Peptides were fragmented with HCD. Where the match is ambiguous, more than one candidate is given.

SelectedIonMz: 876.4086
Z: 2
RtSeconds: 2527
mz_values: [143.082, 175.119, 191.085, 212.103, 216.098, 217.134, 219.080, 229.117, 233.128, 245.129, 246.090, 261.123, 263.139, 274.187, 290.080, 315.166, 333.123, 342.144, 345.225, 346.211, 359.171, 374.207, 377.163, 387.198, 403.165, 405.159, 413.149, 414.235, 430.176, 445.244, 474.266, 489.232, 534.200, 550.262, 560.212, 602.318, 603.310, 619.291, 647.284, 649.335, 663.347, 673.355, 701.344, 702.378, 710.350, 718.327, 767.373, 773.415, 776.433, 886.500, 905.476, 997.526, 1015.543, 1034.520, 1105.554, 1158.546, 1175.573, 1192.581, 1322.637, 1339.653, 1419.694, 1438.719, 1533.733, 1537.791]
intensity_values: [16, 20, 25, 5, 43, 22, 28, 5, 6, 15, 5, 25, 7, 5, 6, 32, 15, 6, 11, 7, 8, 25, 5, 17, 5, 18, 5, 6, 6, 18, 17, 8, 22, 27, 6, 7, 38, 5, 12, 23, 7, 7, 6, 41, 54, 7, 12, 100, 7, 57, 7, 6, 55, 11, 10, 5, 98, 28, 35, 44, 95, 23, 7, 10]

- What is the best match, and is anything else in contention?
  SMNPFC[Carbamidomethyl]EIAVEEAVR (almost certain)

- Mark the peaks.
  175.119 [y1]; 191.085 [a2]; 212.103 [internal NP]; 217.134 [internal PF-CO]; 219.080 [b2]; 229.117 [internal VE]; 245.129 [internal PF]; 246.090 [internal MN]; 274.187 [y2]; 290.080 [internal C[Carbamidomethyl]E]; 333.123 [b3]; 345.225 [y3]; 359.171 [internal NPF]; 403.165 [internal C[Carbamidomethyl]EI]; 405.159 [internal PFC[Carbamidomethyl]]; 413.149 [b4-NH3]; 430.176 [b4]; 474.266 [y4]; 534.200 [internal PFC[Carbamidomethyl]E]; 560.212 [b5-NH3]; 603.310 [y5]; 647.284 [internal PFC[Carbamidomethyl]EI]; 701.344 [y12-H2O 2+]; 702.378 [y6]; 710.350 [y12 2+]; 718.327 [internal PFC[Carbamidomethyl]EIA]; 767.373 [y13 2+]; 773.415 [y7]; 886.500 [y8]; 997.526 [y9-H2O]; 1015.543 [y9]; 1158.546 [y10-NH3]; 1175.573 [y10]; 1322.637 [y11]; 1419.694 [y12]; 1533.733 [y13]

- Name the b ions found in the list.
  b2, b3 and b4.

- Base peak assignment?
  Ion y7 is the peak at m/z 773.415: the last 7 residues (AVEEAVR), charge 1+.

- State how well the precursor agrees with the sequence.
  A theoretical m/z of 876.4082 puts the error at +0.5 ppm.